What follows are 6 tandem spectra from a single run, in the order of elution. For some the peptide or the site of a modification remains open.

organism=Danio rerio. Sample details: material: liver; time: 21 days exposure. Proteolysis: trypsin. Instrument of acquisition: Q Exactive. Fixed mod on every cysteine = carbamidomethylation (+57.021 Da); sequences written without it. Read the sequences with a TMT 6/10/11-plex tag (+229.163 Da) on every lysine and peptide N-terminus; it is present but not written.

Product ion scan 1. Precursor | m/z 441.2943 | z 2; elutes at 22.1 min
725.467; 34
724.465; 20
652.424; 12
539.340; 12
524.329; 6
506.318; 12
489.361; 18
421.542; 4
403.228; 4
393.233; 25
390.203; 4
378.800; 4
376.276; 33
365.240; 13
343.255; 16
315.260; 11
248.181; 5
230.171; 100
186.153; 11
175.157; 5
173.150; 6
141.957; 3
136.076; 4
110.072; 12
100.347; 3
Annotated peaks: no ion series assigned
Best match: no reliable match

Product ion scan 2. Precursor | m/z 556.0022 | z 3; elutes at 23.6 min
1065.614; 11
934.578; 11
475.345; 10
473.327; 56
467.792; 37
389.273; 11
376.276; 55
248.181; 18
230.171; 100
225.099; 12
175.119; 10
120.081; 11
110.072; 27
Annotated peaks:
| m/z | ion |
|---|---|
| 376.276 | y1 |
| 473.327 | y2 |
| 934.578 | b4 |
| 467.792 | b4 2+ |
| 1065.614 | b5 |
| 120.081 | imm(F) |
| 230.171 | cleaved tag |
Best match: KFAEMQPK 85%
Explained intensity: 76%; Taxon: Danio rerio

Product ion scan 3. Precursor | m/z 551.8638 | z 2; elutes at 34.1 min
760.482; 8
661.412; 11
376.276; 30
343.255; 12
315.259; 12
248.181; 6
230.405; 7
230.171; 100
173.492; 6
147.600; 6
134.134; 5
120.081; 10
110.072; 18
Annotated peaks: no ion series assigned
Best match: no peptide assigned

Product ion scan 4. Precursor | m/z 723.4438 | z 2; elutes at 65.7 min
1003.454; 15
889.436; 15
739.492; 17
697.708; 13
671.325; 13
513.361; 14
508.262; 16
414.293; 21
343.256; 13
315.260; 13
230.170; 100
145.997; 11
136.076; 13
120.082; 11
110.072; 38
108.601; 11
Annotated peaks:
| m/z | ion |
|---|---|
| 343.256 | b1 |
| 414.293 | b2 |
| 513.361 | b3 |
| 315.260 | a1 |
| 230.170 | cleaved tag |
Best match: IAVLGSNWK 35%

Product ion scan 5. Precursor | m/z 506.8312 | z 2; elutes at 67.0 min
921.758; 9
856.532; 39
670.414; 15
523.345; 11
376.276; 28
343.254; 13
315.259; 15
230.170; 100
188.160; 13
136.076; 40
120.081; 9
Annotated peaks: no ion series assigned
Best match: no reliable match

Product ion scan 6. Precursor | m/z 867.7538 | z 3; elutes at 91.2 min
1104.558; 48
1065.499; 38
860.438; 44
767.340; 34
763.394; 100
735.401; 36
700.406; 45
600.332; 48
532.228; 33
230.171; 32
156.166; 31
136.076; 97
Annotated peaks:
| m/z | ion |
|---|---|
| 767.340 | y7 |
| 1065.499 | y10 |
| 600.332 | b5 |
| 763.394 | b6 |
| 735.401 | a6 |
| 136.076 | imm(Y) |
| 230.171 | cleaved tag |
Best match: GNAAGYLAEAQNFGQLAMSSESR 60%